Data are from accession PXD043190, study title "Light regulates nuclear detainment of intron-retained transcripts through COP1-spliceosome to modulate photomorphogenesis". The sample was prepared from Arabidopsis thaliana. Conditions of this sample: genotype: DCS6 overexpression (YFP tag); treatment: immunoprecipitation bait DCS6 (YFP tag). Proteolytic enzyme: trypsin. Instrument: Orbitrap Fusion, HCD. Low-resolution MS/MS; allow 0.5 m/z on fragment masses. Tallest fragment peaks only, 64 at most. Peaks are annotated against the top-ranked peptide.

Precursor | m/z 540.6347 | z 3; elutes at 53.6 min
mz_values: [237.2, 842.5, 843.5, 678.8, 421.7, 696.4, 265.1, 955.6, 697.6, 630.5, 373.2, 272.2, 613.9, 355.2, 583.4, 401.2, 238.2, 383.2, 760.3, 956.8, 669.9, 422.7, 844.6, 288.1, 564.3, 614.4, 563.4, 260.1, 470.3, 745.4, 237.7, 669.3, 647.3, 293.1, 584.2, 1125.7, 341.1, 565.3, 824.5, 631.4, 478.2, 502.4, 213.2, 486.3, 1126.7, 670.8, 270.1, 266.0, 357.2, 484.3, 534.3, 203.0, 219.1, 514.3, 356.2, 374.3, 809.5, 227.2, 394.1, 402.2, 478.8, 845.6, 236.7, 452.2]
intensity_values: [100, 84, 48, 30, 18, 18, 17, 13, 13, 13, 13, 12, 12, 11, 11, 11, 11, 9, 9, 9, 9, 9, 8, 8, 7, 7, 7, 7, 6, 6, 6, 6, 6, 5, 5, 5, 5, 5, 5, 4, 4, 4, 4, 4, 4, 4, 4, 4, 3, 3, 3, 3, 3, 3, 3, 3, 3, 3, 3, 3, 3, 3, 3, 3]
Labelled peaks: 260.1 [y2 +LK]; 373.2 [y3 +I]; 502.4 [y4 +E]; 630.5 [y5 +K]; 745.4 [y6 +D]; 842.5 [y7 +P]; 421.7 [y7(2+)]; 955.6 [y8 +I]; 1125.7 [y10 +GL]; 563.4 [y10(2+)]; 613.9 [y11(2+) +T]; 678.8 [y12(2+) +E]; 760.3 [y13(2+) +Y]; 265.1 [b2 +TY]; 394.1 [b3 +E]; 355.2 [y3-H2O]; 484.3 [y4-H2O]; 824.5 [y7-H2O]; 647.3 [b6-H2O]; 237.2 [a2]; 669.9 [y12-NH3(2+) or y12-H2O(2+)]; 374.3 [y3 iso1]; 631.4 [y5 iso1]; 843.5 [y7 iso1]; 1126.7 [y10 iso1]
Likeliest peptide: TYETGLIPDKEILK
ID confidence: confident, 99%
Mods: none; Explained intensity: 65%; Cleavages seen: 11 of 13; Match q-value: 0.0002; Peptide ends: one end was not made by the enzyme; Stretches of unproven order: G5-L6, L13-K14